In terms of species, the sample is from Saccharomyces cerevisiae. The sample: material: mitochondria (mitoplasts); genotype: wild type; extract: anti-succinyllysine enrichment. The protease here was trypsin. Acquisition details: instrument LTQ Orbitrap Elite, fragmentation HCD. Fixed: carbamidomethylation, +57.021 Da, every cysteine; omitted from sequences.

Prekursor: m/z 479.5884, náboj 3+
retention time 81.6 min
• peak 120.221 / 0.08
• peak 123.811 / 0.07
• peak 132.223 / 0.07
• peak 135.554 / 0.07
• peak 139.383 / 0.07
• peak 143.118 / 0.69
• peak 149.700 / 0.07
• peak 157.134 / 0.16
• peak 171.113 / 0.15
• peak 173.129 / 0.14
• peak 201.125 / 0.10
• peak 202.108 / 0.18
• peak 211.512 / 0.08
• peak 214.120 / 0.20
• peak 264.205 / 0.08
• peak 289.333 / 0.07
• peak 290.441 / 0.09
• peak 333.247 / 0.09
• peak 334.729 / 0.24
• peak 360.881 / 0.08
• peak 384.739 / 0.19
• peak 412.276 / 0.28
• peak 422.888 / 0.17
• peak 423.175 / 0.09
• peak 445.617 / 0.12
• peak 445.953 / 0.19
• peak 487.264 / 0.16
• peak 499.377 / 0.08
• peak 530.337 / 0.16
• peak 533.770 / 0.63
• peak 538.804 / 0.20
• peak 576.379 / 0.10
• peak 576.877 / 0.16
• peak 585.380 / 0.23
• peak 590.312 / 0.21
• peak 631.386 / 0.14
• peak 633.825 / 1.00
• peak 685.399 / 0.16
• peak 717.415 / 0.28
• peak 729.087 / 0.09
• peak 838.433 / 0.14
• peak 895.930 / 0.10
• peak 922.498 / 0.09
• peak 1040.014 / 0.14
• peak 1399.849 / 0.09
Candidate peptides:
1) GISLK[Succinyl]DVHGTGPR, high
Mods: succinylation on K5 | Chemical formula: C61H101N19O21 | Calculated monoisotopic mass: 1435.7419 Da | Precursor mass error: +1.0 ppm | Backbone bonds with an ion: 4 of 12 | Protein match: Dihydrolipoyllysine-residue acetyltransferase component of pyruvate dehydrogenase complex, mitochondrial (LAT1, P12695) | Position in protein: 188-200 | Protein's organism: Saccharomyces cerevisiae | Neutral mass: 1435.743 Da
Fragment ions: a2 143.118; b2 171.113; y11(3+) 422.888; y5 487.264; y9(2+) 533.770; y10(2+) 590.312; y11(2+) 633.825